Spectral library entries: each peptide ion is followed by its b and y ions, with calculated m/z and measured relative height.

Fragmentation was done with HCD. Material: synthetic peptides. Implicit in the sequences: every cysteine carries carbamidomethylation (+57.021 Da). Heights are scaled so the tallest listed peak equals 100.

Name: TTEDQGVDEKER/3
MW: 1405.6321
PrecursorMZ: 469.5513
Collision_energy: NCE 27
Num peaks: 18
203.103 25 b2
281.153 6 y4 2+
304.162 3 y2
338.667 5 y5 2+
388.201 1 y6 2+
416.712 8 y7 2+
432.257 4 y3
480.741 17 y8 2+
538.254 33 y9 2+
561.299 6 y4
602.776 100 y10 2+
632.252 1 b6
653.299 40 y11 2+
676.326 16 y5
775.394 3 y6
832.416 11 y7
960.474 2 y8
1075.501 1 y9

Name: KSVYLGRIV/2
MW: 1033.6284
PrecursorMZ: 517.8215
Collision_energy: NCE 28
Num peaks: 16
118.086 2 y1
216.134 18 b2
231.170 2 y2
315.203 16 b3
387.271 2 y3
402.740 9 b7 2+
410.258 2 y7 2+
444.293 37 y4
459.282 16 b8 2+
478.266 9 b4
557.377 39 y5
591.350 10 b5
720.440 61 y6
804.473 1 b7
819.509 45 y7
906.541 100 y8

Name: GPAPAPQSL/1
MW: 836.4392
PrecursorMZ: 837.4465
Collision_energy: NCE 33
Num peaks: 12
155.081 4 b2
226.119 64 b3
323.171 8 b4
347.193 5 y3
394.208 20 b5
444.245 100 y4
491.261 1 b6
515.282 6 y5
612.335 31 y6
619.320 3 b7
683.372 2 y7
706.352 2 b8